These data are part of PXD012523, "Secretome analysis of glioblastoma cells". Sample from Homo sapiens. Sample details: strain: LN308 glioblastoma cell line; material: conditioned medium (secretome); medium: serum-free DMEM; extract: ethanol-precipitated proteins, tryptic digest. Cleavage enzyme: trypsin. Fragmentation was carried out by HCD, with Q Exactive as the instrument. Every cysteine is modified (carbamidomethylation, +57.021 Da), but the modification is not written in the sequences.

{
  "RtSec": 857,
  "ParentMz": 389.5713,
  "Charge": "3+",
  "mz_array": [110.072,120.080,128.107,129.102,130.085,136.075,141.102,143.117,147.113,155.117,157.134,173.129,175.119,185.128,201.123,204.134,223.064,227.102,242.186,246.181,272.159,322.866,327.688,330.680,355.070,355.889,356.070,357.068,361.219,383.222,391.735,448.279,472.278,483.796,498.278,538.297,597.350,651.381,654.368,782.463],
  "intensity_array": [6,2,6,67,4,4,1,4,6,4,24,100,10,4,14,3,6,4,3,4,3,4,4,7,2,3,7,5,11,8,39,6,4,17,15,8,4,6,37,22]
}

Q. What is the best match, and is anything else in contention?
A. TVAIKGVHSVR, probability 99%

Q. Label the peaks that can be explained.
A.
175.119,y1
361.219,y3
498.278,y4
597.350,y5
654.368,y6
327.688,y6²⁺
782.463,y7
391.735,y7²⁺
448.279,y8²⁺
483.796,y9²⁺
322.866,y9³⁺
355.889,y10³⁺
201.123,b2
272.159,b3
383.222,y7-NH3²⁺
173.129,a2
157.134,int. AI-CO
185.128,int. AI
242.186,int. IK
110.072,immonium H